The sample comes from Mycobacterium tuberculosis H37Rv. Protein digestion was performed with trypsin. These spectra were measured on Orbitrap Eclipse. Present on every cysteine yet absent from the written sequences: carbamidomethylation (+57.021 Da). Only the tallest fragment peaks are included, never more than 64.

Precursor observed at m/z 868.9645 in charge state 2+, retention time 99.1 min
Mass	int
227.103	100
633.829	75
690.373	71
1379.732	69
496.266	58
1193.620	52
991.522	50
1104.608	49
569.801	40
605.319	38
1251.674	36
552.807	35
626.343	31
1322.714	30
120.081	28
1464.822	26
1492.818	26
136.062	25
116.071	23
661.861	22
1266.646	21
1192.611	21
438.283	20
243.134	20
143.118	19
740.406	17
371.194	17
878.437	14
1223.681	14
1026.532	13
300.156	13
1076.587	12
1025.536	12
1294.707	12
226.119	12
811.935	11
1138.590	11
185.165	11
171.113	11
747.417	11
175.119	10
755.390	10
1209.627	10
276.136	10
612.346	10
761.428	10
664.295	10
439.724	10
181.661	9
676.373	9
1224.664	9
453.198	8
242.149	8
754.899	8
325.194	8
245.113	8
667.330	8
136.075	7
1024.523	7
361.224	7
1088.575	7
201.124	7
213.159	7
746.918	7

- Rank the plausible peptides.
  IPARPPETELFAGIEP 99%

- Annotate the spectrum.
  [(116.07, "y1"), (120.08, "F immonium"), (143.12, "internal GI-CO"), (171.11, "internal GI"), (227.10, "y2-H2O"), (242.15, "internal AGI"), (243.13, "internal EL"), (245.11, "y2"), (276.14, "internal FAG"), (300.16, "internal GIE"), (371.19, "internal AGIE"), (438.28, "b4"), (496.27, "b9^2"), (552.81, "b10^2"), (626.34, "b11^2"), (661.86, "b12^2"), (667.33, "internal PPETEL"), (690.37, "b13^2"), (746.92, "b14^2"), (747.42, "b14^2 iso1"), (754.90, "y14-H2O^2"), (755.39, "y14-NH3^2"), (761.43, "b7"), (991.52, "b9"), (1104.61, "b10"), (1223.68, "a11"), (1251.67, "b11"), (1322.71, "b12"), (1379.73, "b13"), (1464.82, "a14"), (1492.82, "b14")]

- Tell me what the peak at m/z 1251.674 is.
  m/z 1251.674 is labelled b11, which refers to the first 11 residues (IPARPPETELF), charge 1+.

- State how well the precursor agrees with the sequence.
  The calculated value is m/z 868.9645, and the resulting error is 0.0 ppm.

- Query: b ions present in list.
  b4, b7, b9, b10, b11, b12, b13 and b14.

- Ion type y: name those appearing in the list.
  y1 and y2.